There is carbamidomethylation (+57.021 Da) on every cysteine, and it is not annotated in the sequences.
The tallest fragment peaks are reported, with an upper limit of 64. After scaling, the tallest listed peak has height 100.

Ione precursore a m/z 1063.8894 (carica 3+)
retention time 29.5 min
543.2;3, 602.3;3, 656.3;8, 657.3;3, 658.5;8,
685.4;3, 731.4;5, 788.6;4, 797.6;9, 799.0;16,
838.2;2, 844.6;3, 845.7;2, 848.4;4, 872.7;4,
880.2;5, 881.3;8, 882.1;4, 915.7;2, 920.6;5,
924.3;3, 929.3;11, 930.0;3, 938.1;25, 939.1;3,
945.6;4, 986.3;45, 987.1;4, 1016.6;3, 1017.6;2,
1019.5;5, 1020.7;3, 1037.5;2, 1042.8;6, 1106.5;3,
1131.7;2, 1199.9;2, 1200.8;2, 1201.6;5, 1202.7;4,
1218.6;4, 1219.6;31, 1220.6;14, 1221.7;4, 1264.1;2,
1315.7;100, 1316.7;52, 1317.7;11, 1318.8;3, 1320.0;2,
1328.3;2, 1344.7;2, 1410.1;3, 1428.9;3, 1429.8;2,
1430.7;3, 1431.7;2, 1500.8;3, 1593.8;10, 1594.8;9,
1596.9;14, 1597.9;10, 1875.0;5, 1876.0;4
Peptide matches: no peptide assigned
Precursor neutral mass: 3188.646 Da

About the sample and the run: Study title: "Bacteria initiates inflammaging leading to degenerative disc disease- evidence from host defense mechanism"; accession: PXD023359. Sample: Homo sapiens. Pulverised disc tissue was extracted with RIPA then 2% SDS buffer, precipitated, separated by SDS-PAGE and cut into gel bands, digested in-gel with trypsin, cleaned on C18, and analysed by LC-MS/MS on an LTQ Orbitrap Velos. Recorded for this sample: clinical group: herniated disc. The peptides result from digestion with trypsin. Spectra from LTQ Orbitrap Velos, fragmentation method CID. MS2 resolution: low (0.5 m/z tolerance).